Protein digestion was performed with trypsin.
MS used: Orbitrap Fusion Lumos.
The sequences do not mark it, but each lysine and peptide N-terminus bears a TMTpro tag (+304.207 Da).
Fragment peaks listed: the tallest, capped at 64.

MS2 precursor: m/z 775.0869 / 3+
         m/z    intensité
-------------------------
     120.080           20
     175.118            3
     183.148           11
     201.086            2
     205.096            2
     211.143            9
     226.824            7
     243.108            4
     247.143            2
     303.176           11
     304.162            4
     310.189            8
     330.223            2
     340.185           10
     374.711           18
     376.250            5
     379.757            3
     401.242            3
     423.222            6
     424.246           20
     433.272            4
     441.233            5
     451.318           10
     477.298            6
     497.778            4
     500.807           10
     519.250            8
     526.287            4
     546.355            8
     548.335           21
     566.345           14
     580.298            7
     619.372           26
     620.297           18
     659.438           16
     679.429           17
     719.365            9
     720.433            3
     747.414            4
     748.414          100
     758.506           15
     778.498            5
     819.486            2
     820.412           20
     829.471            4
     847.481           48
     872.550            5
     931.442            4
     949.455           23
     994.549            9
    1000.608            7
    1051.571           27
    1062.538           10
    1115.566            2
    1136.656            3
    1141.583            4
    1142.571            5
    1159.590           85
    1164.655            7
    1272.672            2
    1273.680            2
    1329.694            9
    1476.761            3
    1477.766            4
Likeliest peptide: ATAAEVFGLPLETVTSEQR 99%
Modified residues: only the fixed ones; Monoisotopic mass: 2322.2392 Da; Error: -0.1 ppm; Backbone bonds with an ion: 17 of 18
Annotation: y1 = 175.118, y2 = 303.176, y4 = 519.250, y5 = 620.297, y6 = 719.365, y7 = 820.412, y8 = 949.455, y9 = 1062.538, y10 = 1159.590, y10(2+) = 580.298, y11 = 1272.672, y12 = 1329.694, y13 = 1476.761, b1 = 376.250, b2 = 477.298, b3 = 548.335, b4 = 619.372, b5 = 748.414, b6 = 847.481, b7 = 994.549, b8 = 1051.571, b9 = 1164.655, y8-H2O = 931.442, y10-H2O = 1141.583, y10-NH3 = 1142.571, b6-H2O = 829.471, a6 = 819.486, a9 = 1136.656, internal-LP-CO = 183.148, internal-AE = 201.086, internal-FG = 205.096, internal-LP = 211.143, internal-VF = 247.143, internal-VFG = 304.162, internal-PLE = 340.185, internal-PLET = 441.233, imm. F = 120.080, y11 M+1 = 1273.680, y13 M+1 = 1477.766
Looks chimeric with: QLLVNQLGEDMVLDK [z=3] - y1 = 451.318, b2 = 546.355, y2 = 566.345, b3 = 659.438, y3 = 679.429, b4 = 758.506, y4 = 778.498, b5 = 872.550, b6 = 1000.608